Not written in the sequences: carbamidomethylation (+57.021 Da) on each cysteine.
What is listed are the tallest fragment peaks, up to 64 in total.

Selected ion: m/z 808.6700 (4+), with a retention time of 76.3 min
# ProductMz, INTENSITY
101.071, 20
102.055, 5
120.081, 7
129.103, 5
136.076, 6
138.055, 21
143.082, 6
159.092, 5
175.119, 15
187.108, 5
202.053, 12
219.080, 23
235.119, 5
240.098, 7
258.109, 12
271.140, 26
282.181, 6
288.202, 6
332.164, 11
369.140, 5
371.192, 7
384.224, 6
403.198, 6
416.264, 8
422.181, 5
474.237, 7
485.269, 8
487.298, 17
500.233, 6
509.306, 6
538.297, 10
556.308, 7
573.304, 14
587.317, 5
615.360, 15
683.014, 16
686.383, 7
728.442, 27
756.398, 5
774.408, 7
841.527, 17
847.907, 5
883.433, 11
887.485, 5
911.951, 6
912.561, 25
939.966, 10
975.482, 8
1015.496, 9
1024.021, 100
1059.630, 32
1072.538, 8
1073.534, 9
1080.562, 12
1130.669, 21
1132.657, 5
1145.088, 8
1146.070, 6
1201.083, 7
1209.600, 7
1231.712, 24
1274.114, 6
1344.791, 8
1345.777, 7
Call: AM[+15.9949]LAAVLEQELPALAENLHQEQKQEQGAR (very high)
Precursor mass error: +4.8 ppm; Intensity explained: 44%; Protein's organism: Homo sapiens; Stretches of unproven order: A1-M2, E8-Q9, E16-Q20, E21-A28
Assignments: 101.071 immonium Q, 102.055 immonium E, 175.119 y1, 219.080 b2, 282.181 int(LPA), 332.164 b3, 371.192 int(LEQ), 403.198 b4, 474.237 b5, 500.233 int(LEQE), 509.306 b6-64, 573.304 b6, 683.014 y18^3, 686.383 b7, 847.907 y14^2, 883.433 y15^2, 939.966 y16^2, 975.482 y17^2, 1015.496 y18-17^2, 1024.021 y18^2, 1072.538 b10, 1073.534 y9, 1080.562 y19^2, 1145.088 y20^2

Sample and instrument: Species: Homo sapiens. Sample details: tag: FLAG. Digest: trypsin. Fragmentation was done with HCD.